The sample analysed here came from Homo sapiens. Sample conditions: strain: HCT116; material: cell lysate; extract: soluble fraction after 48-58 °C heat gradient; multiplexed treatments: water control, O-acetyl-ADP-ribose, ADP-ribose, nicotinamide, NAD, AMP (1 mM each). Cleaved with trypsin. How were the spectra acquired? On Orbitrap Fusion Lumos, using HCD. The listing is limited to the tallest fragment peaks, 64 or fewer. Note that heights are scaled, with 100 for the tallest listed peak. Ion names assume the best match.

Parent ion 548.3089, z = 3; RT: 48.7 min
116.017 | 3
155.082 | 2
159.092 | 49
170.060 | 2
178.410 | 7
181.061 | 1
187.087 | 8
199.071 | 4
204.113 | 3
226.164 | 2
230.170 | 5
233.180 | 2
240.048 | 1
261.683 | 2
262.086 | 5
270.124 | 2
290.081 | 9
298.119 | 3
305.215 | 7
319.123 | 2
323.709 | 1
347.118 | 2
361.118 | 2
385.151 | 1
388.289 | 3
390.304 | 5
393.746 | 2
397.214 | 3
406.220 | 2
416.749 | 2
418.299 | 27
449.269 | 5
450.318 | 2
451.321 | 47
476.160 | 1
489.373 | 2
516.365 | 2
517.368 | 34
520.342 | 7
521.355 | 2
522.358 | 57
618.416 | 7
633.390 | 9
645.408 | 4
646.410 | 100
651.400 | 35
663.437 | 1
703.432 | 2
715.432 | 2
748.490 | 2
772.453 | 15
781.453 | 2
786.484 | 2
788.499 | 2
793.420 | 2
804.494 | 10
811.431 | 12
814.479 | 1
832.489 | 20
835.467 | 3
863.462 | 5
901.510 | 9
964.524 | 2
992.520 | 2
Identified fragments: immonium W = 159.092; y1^2 = 226.164; y2^2 = 261.683; int(C[+57.0215]E-28) = 262.086; int(C[+57.0215]E) = 290.081; tag ion = 305.215; int(WC[+57.0215]-28) = 319.123; int(WC[+57.0215]) = 347.118; int(C[+57.0215]EA) = 361.118; a1 = 390.304; y4-18^2 = 397.214; y4^2 = 406.220; b1 = 418.299; y1 = 451.321; int(EWC[+57.0215]) = 476.160; a2 = 489.373; b2 = 517.368; y2 = 522.358; a3 = 618.416; y3-18 = 633.390; b3 = 646.410; y3 = 651.400; y4-18 = 793.420; a4 = 804.494; y4 = 811.431; b4-18 = 814.479; b4 = 832.489; a5 = 964.524; b5 = 992.520
Best hit: [+304.2071]-LVEWC[+57.0215]EAK[+304.2071] (very high)
Mods: a TMTpro tag on the N-terminus, carbamidomethylation on C5 and a TMTpro tag on K8 | Formula: C62[13C]14H121N13[15N]4O20S | Precursor mass error: +0.2 ppm